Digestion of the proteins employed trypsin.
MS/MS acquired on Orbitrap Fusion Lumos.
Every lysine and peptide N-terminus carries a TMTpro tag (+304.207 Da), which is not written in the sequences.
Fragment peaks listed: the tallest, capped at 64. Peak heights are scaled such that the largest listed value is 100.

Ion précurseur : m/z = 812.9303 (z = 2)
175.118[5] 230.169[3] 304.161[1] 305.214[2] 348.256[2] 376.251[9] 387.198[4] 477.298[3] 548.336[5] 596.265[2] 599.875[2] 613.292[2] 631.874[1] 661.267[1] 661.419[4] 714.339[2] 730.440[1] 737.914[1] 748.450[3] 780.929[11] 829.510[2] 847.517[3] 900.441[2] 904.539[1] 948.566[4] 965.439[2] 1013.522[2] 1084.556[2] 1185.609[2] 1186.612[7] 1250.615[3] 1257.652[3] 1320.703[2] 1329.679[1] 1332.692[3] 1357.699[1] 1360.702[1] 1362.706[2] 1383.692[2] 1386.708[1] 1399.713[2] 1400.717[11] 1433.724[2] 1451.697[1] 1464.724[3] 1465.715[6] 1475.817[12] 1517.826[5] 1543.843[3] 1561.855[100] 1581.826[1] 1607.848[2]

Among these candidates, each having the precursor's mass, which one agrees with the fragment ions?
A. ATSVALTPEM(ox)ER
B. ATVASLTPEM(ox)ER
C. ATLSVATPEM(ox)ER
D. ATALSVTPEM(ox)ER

Chosen: D (ATALSVTPEM(ox)ER). Matching b and y ions: 6 for A, 6 for B, 6 for C and 9 for D.

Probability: 99%
Matched peaks:
m/z 175.118: y1
m/z 304.161: y2
m/z 305.214: tag ion
m/z 348.256: a1
m/z 376.251: b1
m/z 387.198: y3-64
m/z 477.298: b2
m/z 548.336: b3
m/z 613.292: y5-64
m/z 661.419: b4
m/z 714.339: y6-64
m/z 730.440: b5-18
m/z 748.450: b5
m/z 780.929: parent-64^2+
m/z 829.510: b6-18
m/z 847.517: b6
m/z 900.441: y8-64
m/z 948.566: b7
m/z 1013.522: y9-64
m/z 1084.556: y10-64
m/z 1185.609: y11-64